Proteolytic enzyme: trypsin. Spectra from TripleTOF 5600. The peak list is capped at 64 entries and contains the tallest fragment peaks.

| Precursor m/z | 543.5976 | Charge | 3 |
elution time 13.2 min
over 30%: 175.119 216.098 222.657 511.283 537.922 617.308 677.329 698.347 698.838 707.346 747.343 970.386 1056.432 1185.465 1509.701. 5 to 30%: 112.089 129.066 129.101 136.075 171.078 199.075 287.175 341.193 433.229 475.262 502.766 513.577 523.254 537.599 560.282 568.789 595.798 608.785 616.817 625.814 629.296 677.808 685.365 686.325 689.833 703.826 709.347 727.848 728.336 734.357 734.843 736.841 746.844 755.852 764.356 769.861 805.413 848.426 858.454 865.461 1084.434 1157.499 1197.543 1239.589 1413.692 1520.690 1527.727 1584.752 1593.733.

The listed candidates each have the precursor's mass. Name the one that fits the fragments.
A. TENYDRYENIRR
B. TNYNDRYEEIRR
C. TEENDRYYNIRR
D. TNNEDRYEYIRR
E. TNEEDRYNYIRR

Chosen: B (TNYNDRYEEIRR). Looking at matched b and y ions, we get 6 for A, 16 for B, 6 for C, 9 for D and 9 for E.

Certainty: 99%
Ions assigned:
m/z 136.075: immonium Y
m/z 175.119: y1
m/z 199.075: b2-NH3
m/z 216.098: b2
m/z 222.657: y3++
m/z 287.175: y4++
m/z 433.229: y6++
m/z 502.766: y7-NH3++
m/z 511.283: y7++
m/z 537.599: p-H2O+++
m/z 537.922: p-NH3+++
m/z 560.282: y8-NH3++
m/z 568.789: y8++
m/z 616.817: y9-H2O++
m/z 617.308: y9-NH3++
m/z 625.814: y9++
m/z 685.365: y5-NH3
m/z 698.347: y10-H2O++
m/z 698.838: y10-NH3++
m/z 707.346: y10++
m/z 727.848: b11++
m/z 755.852: y11-NH3++
m/z 764.356: y11++
m/z 848.426: y6-NH3
m/z 865.461: y6
m/z 1056.432: b8
m/z 1185.465: b9
m/z 1413.692: y10
m/z 1509.701: y11-H2O
m/z 1527.727: y11